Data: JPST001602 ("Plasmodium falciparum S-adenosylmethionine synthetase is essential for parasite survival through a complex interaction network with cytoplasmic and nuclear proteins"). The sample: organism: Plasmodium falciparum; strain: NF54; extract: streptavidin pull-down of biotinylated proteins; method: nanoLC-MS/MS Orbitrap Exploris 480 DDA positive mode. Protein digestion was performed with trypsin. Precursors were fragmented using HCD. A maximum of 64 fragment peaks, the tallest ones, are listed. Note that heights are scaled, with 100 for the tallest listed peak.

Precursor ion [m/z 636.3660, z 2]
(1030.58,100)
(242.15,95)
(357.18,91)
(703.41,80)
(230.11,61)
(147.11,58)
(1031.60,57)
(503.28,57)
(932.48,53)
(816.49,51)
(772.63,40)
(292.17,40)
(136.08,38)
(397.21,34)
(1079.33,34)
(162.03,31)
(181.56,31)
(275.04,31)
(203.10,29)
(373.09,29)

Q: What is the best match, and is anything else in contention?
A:
1) LQDVISLINEK (prob. 99%)

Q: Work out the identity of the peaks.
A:
147.11,y_1
503.28,y_4
703.41,y_6
816.49,y_7
1030.58,y_9
242.15,b_2
357.18,b_3

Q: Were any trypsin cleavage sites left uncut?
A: There are none.

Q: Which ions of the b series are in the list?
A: b2 and b3.

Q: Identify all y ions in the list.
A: y1, y4, y6, y7 and y9.